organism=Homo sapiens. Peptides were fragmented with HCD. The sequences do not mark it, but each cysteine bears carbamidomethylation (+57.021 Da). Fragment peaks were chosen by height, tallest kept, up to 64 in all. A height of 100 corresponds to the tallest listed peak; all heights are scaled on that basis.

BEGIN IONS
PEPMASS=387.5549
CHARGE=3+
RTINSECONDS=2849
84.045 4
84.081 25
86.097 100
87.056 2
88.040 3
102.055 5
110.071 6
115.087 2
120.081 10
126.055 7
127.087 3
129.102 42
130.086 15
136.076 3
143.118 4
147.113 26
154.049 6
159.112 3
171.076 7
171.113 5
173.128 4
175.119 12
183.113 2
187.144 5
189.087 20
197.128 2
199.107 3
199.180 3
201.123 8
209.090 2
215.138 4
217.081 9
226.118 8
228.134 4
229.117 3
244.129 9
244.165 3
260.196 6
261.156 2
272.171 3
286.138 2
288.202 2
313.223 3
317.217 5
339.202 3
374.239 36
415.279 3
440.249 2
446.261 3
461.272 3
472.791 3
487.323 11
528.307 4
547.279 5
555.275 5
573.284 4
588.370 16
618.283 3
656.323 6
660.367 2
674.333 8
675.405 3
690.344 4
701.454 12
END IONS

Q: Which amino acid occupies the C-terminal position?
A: Residue: lysine (K).

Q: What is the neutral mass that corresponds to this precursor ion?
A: Subtract 1.00728 from the m/z and multiply the result by 3: 1159.643 Da.

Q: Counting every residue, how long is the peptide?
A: 11 residues.

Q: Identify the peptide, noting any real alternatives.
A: SEDKLTIGGIK - secure, 99%

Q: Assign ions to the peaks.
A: y1 147.11 | y2 260.20 | y3 317.22 | y3(2+) 159.11 | y4 374.24 | y5 487.32 | y5(2+) 244.17 | y6 588.37 | y7 701.45 | y8(2+) 415.28 | y9(2+) 472.79 | b2 217.08 | b5 573.28 | b6 674.33 | y1-H2O 129.10 | y1-NH3 130.09 | y10-H2O(2+) 528.31 | b5-H2O 555.28 | b6-H2O 656.32 | a2 189.09 | int(IG-CO) 143.12 | int(IG) 171.11 | int(LT-CO) 187.14 | int(LT-H2O) 197.13 | int(LT) 215.14 | int(IGG) 228.13 | int(DK) 244.13 | Imm-E-H2O 84.05 | Imm-K-NH3 84.08 | Imm-L/I 86.10 | Imm-D 88.04 | Imm-E 102.06

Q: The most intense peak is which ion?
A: m/z 86.097 is identified as Imm-L/I, representing the immonium ion of leucine or isoleucine.

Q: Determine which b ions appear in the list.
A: b2, b5 and b6.

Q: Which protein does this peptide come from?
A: Napsin-A (NAPSA, O96009), residues 151 to 161.